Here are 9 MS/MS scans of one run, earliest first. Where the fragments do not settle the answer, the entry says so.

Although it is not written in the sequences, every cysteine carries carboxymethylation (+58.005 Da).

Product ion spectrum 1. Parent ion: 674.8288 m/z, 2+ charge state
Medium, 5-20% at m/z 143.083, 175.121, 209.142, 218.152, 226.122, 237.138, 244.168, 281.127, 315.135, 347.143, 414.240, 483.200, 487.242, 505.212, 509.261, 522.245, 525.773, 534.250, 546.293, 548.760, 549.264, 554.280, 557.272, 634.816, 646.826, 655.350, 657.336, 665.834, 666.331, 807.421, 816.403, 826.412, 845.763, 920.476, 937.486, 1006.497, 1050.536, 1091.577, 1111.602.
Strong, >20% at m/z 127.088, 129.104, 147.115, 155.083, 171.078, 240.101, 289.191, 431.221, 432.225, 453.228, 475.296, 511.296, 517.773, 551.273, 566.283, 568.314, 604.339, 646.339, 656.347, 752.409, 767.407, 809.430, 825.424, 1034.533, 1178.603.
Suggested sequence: GP[+15.9949]SGPQGPSGPP[+15.9949]GPK
Match confidence: 70%
Explained peaks:
129.104 y1-H2O
143.083 a2
147.115 y1
171.078 b2
240.101 b3-H2O
244.168 y2
315.135 b4
414.240 y4
509.261 y11-NH3^2
511.296 y5
517.773 y11^2
522.245 b6-H2O
546.293 y12^2
568.314 y6
655.350 y7
665.834 p-H2O^2
666.331 p-NH3^2
752.409 y8
809.430 y9
937.486 y10
1034.533 y11
1091.577 y12
1178.603 y13

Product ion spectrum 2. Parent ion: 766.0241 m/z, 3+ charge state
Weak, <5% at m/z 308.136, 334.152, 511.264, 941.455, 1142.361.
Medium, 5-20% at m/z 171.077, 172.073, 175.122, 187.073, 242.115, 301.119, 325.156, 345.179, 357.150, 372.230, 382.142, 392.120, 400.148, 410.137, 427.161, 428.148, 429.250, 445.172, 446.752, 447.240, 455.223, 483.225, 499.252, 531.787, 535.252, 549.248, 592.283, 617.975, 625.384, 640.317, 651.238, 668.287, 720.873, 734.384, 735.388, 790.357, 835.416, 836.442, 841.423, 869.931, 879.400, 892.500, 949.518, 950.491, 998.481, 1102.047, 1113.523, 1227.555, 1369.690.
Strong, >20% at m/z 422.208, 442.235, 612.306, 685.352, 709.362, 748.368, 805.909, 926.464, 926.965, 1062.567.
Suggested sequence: GENGSP[+15.9949]GAP[+15.9949]GAP[+15.9949]GHP[+15.9949]GPP[+15.9949]GPVGPAGK
Match confidence: 65%
Explained peaks:
187.073 b2
242.115 internal P[+15.9949]GA
301.119 b3
308.136 internal P[+15.9949]GH
372.230 y4
427.161 b5-H2O
428.148 b5-NH3
429.250 y5
445.172 b5
446.752 y10^2
483.225 internal P[+15.9949]GAP[+15.9949]GA
531.787 y12^2
535.252 internal P[+15.9949]GPP[+15.9949]GP
549.248 internal P[+15.9949]GAP[+15.9949]GH
685.352 y15^2
720.873 y16^2
805.909 y18^2
841.423 y19^2
869.931 y20^2
892.500 y10
926.464 y21^2
926.965 y21^2+i
949.518 y11
998.481 y23^2
1062.567 y12
1369.690 y15

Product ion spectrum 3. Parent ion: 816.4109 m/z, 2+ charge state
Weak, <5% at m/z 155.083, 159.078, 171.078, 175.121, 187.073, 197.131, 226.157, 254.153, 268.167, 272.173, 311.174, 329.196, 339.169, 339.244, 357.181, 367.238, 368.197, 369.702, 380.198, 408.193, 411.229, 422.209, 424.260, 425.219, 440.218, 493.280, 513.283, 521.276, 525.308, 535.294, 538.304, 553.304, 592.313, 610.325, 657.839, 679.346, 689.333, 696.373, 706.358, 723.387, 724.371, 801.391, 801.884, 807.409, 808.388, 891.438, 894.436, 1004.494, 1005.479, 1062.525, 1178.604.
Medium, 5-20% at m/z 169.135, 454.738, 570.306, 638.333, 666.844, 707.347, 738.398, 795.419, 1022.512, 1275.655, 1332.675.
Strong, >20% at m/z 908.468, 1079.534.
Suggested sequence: GELGPVGNP[+15.9949]GPAGP[+15.9949]AGPR
Match confidence: 75%
Explained peaks:
155.083 internal GP
159.078 a2
169.135 internal PV-CO
171.078 internal P[+15.9949]G
175.121 y1
187.073 b2
197.131 internal PV
254.153 internal GPV
268.167 internal LGP
272.173 y2
311.174 internal GPVG
329.196 y3
339.169 b4-H2O
357.181 b4
367.238 internal LGPV
368.197 internal PVGN
454.738 y10^2
513.283 y5
525.308 a6
535.294 b6-H2O
553.304 b6
570.306 y6
592.313 b7-H2O
610.325 b7
638.333 y14^2
666.844 y15^2
696.373 a8
706.358 b8-H2O
707.347 b8-NH3
723.387 y16^2
724.371 b8
738.398 y8
795.419 y9
807.409 p-H2O^2
891.438 y10-NH3
894.436 b10
908.468 y10
1005.479 y11-NH3
1022.512 y11
1062.525 b12
1079.534 y12
1178.604 y13
1275.655 y14
1332.675 y15

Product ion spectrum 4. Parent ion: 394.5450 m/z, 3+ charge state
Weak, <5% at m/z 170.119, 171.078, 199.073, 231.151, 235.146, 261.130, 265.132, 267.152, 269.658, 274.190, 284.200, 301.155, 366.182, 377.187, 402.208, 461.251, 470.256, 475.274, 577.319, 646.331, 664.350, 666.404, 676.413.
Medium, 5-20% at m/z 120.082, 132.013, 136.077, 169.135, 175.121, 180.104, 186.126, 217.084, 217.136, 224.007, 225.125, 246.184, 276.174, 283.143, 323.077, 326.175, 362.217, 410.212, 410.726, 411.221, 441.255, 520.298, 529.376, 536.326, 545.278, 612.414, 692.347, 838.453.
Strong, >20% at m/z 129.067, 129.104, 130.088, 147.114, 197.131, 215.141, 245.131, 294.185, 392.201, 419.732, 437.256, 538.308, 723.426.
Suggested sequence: EITN[+0.9840]GKPFFK
Match confidence: 99%
Molecular formula: C56H84N12O16
Calculated mass: 1180.6128 Da
Residues whose order the peaks leave open: E1-I2
Explained peaks:
120.082 imm(F)
129.104 y1-H2O
130.088 y1-NH3
147.114 y1
186.126 internal GK
199.073 internal TN[+0.9840]-H2O
215.141 a2
217.084 internal TN[+0.9840]
217.136 internal PF-CO
225.125 b2-H2O
245.131 internal PF
269.658 y4^2
276.174 y2-H2O
294.185 y2
301.155 internal N[+0.9840]GK
326.175 b3-H2O
362.217 y6^2
392.201 internal PFF
411.221 y7-NH3^2
419.732 y7^2
441.255 y3
461.251 y8-H2O^2
470.256 y8^2
520.298 y4-H2O
538.308 y4
666.404 y5
723.426 y6
838.453 y7

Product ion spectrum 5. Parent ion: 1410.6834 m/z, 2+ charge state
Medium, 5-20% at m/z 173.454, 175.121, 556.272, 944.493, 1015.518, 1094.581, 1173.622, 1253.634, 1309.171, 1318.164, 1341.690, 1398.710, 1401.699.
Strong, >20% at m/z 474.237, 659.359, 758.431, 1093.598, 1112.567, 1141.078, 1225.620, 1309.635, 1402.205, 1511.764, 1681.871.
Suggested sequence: GEQGPAGPP[+15.9949]GFQGLP[+15.9949]GPAGTAGEVGKP[+15.9949]GER
Match confidence: 35%
Explained peaks:
175.121 y1
474.237 y4
659.359 y6
758.431 y7
944.493 y9
1015.518 y10
1112.567 y23^2
1141.078 y24^2
1253.634 y27^2
1309.635 b14
1341.690 y14
1398.710 y15
1401.699 p-H2O^2
1402.205 p-H2O^2+i
1511.764 y16
1681.871 y18

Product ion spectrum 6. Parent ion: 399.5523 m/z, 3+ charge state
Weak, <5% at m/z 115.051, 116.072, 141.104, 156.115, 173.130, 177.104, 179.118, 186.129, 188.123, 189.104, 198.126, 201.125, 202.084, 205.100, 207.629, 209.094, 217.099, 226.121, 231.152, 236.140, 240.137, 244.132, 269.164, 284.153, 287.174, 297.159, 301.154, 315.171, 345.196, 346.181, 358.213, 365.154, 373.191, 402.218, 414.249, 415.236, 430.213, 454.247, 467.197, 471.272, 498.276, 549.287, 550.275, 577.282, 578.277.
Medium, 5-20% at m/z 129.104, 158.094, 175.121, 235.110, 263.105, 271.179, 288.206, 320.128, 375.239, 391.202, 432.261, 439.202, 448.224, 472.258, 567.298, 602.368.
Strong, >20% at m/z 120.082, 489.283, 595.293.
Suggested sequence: KN[+0.9840]FGFLGGSLR
Match confidence: 99%
Molecular formula: C55H85N15O15
Calculated mass: 1195.6350 Da
Residues whose order the peaks leave open: K1-N2
Explained peaks:
115.051 internal GG
120.082 imm(F)
158.094 y1-NH3
173.130 internal SL-CO
175.121 y1
177.104 internal FG-CO
179.118 y3-H2O^2
188.123 y3^2
201.125 internal SL
202.084 internal GGS
205.100 internal FG
207.629 y4-H2O^2
226.121 b2-H2O
235.110 internal N[+0.9840]F-CO
236.140 y5-H2O^2
244.132 b2
263.105 internal N[+0.9840]F
271.179 y2-NH3
288.206 y2
315.171 internal LGGS
320.128 internal N[+0.9840]FG
346.181 b6-NH3^2
358.213 y3-NH3
373.191 b3-H2O
375.239 y3
391.202 b3
414.249 y4-H2O
415.236 y4-NH3
430.213 b4-H2O
432.261 y4
448.224 b4
467.197 internal N[+0.9840]FGF
471.272 y5-H2O
472.258 y5-NH3
489.283 y5
567.298 a5
577.282 b5-H2O
595.293 b5
602.368 y6

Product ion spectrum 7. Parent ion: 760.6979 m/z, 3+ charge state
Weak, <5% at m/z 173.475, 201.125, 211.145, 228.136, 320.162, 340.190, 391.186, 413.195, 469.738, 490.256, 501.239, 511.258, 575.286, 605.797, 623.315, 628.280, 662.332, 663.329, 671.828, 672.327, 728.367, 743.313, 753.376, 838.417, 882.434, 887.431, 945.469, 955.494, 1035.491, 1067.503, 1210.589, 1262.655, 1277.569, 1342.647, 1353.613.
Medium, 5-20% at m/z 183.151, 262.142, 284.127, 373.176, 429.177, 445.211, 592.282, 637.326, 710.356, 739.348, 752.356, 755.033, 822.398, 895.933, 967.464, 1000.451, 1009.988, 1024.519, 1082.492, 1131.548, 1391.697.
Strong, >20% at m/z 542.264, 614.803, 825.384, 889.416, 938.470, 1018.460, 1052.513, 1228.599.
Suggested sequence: [+27.9949]-RDELPADLNPLEHDFVEDK
Match confidence: 50%
Explained peaks:
183.151 internal LP-CO
211.145 internal LP
228.136 internal LN
262.142 y2
284.127 internal PAD
320.162 b5^2
340.190 internal ELP
373.176 y3-H2O
391.186 y3
413.195 b7^2
429.177 b3
445.211 y7^2
469.738 b8^2
490.256 y4
511.258 internal PADLN
542.264 b4
575.286 b10^2
592.282 internal PLEHD
605.797 y10-H2O^2
614.803 y10^2
623.315 b11-NH3^2
637.326 y5
671.828 y11^2
672.327 y11^2+i
710.356 b6
728.367 y12^2
739.348 internal PLEHDF
752.356 y6
755.033 p-NH3^3
822.398 b14^2
825.384 b7
889.416 y7
895.933 b15^2
938.470 b8
945.469 b16^2
1000.451 y8-H2O
1009.988 b17^2
1018.460 y8
1024.519 a9
1035.491 b9-NH3
1052.513 b9
1067.503 b18^2
1131.548 y9
1210.589 y10-H2O
1228.599 y10
1262.655 b11
1342.647 y11
1391.697 b12

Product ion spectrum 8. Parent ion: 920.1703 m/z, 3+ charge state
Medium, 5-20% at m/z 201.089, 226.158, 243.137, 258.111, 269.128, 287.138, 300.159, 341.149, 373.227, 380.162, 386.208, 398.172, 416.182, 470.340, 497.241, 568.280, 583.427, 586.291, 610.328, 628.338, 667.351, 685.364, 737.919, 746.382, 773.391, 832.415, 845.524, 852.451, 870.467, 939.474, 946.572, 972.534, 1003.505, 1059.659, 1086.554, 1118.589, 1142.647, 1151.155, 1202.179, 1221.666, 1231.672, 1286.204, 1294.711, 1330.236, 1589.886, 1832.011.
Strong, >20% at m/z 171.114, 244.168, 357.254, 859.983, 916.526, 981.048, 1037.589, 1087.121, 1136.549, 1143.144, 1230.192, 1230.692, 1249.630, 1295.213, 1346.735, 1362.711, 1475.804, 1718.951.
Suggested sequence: VAEGTQVLELPFKGDDITM[+31.9898]VLILPK
Match confidence: 90%
Molecular formula: C125H208N28O39S
Calculated mass: 2757.4874 Da
Residues whose order the peaks leave open: G4-T5, P11-F12, G14-D16, M19-V20, P24-K25
Explained peaks:
171.114 b2
201.089 internal AE
226.158 y2-H2O
243.137 internal LE
244.168 y2
258.111 internal AEG
269.128 internal GTQ-H2O
287.138 internal GTQ
300.159 b3
357.254 y3
373.227 internal PFK
386.208 internal GTQV
416.182 internal EGTQ
470.340 y4
568.280 b6-H2O
583.427 y5
586.291 b6
667.351 b7-H2O
685.364 b7
737.919 y13^2
845.524 y7
859.983 y15^2
916.526 y16^2
946.572 y8
972.534 y17-NH3^2
981.048 y17^2
1037.589 y18^2
1059.659 y9
1087.121 y19^2
1142.647 y20-NH3^2
1143.144 y20-NH3^2+i
1151.155 y20^2
1221.666 y22-NH3^2
1230.192 y22^2
1230.692 y22^2+i
1286.204 y23-NH3^2
1294.711 y23^2
1295.213 y23^2+i
1330.236 y24^2
1346.735 y12
1718.951 y15

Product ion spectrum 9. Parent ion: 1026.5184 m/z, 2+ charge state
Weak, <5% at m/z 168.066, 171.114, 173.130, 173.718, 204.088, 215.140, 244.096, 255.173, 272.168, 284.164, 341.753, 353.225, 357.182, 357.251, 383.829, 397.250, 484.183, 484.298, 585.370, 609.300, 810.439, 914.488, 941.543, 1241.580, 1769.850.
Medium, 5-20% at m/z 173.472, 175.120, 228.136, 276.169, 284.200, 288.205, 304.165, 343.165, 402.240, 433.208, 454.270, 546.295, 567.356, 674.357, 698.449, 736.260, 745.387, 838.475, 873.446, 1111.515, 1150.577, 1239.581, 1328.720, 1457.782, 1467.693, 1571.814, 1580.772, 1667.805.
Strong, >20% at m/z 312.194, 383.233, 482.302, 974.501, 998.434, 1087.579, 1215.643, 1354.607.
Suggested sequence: AVITSLLDQIPEM[+31.9898]FADTR
Match confidence: 90%
Molecular formula: C89H146N22O31S
Calculated mass: 2051.0245 Da
Residues whose order the peaks leave open: A1-V2, P11-M13, F14-D16
Explained peaks:
171.114 b2
175.120 y1
276.169 y2
284.200 b3
357.182 internal LDQ
454.270 b5-H2O
567.356 b6-H2O
585.370 b6
609.300 y5
698.449 b7
941.543 b9
998.434 y8
1111.515 y9
1239.581 y10
1354.607 y11
1467.693 y12
1580.772 y13
1667.805 y14

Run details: The biological material was derived from Sus scrofa. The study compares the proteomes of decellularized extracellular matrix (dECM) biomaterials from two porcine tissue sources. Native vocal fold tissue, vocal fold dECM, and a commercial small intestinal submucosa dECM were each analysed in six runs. Protease for the digest: trypsin. The experiment used Orbitrap Fusion as its mass spectrometer.